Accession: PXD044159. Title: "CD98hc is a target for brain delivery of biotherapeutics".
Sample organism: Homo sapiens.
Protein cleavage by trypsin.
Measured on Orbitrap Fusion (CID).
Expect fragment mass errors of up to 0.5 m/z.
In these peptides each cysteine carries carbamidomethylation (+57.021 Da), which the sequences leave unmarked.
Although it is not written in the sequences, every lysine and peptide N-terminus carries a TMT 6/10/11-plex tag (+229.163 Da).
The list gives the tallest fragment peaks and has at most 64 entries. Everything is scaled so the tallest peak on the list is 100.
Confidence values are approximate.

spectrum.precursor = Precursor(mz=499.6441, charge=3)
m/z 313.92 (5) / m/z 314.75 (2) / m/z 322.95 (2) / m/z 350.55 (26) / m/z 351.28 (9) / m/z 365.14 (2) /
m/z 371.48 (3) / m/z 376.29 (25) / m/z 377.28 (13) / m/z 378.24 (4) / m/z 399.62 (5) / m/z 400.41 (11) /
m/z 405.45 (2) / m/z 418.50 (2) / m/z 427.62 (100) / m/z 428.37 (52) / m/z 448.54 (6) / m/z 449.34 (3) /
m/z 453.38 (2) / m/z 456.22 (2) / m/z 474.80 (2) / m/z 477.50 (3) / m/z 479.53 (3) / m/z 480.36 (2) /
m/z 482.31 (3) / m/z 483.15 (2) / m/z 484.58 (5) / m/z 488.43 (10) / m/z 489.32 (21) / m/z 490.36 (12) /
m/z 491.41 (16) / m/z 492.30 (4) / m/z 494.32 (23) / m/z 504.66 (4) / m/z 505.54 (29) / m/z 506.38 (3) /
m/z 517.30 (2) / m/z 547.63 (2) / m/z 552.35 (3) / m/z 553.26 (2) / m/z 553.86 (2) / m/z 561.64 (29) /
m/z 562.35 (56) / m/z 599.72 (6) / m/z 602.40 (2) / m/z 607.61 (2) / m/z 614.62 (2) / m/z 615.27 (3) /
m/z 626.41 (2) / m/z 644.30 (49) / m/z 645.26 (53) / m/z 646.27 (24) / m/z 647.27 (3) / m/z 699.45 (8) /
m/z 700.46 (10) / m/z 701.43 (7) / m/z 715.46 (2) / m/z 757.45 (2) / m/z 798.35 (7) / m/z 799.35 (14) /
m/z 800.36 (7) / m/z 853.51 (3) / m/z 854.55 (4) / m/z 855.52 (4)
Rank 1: GAGTQPGPLLK
Est. probability: 99%
Chemical formula: C62[13C]8H119N15[15N]2O18
Error: -1.6 ppm
Share of listed intensity explained: 36%
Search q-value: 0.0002
From protein: Inter-alpha-trypsin inhibitor heavy chain H5 (ITIH5, Q86UX2)
Measured neutral mass: 1495.910 Da
Fragment ions:
y1: 376.29
y6 2+: 427.62
y2: 489.32
y7 2+: 491.41
b10 2+ or y9-H2O 2+: 561.64
y3: 602.40
b5: 644.30
y4: 699.45
b7: 798.35
y6: 853.51